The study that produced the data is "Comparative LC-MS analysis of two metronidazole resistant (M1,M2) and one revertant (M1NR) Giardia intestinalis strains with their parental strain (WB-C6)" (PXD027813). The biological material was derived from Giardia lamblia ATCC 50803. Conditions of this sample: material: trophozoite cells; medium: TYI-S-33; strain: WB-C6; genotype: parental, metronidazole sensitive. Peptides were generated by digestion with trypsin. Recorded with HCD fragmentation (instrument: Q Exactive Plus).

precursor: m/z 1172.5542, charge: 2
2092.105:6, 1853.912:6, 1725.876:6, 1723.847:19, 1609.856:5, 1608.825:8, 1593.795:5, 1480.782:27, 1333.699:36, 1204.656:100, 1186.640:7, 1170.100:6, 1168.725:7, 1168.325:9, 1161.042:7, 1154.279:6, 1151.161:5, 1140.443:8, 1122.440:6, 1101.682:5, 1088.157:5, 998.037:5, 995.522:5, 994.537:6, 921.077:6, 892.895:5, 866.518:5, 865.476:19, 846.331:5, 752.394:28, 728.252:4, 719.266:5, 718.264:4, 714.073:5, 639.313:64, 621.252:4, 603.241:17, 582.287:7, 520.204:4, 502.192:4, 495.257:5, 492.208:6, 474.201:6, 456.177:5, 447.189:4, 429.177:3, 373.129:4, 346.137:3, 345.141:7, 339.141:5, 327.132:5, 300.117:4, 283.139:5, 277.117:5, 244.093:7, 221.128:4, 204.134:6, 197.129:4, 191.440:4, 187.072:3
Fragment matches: GE internal 187.072 | y2 204.134 | b3 244.093 | FE internal 277.117 | b4-H2O 327.132 | b4 345.141 | b5-H2O 474.201 | b5 492.208 | y5 495.257 | FEDQ internal 520.204 | y6 582.287 | b6-H2O 603.241 | b6 621.252 | y7 639.313 | b7-H2O 718.264 | y8 752.394 | b8-H2O 846.331 | y9 865.476 | b10-H2O 1122.440 | b10 1140.443 | y12-H2O 1186.640 | y12 1204.656 | y13 1333.699 | y14 1480.782 | y15 1608.825 | y16 1723.847
Peptide: GGETFEDQFEPIELLGSGSFGK (very strong, 99%)
Theoretical neutral mass: 2343.0907 Da
Share of listed intensity explained: 71%
Bonds covered: 14 of 21
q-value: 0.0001
Source protein: non-specific serine/threonine protein kinase (GL50803_00113553, A8BLC3)
Protein positions: 2-23
Measured neutral mass: 2343.094 Da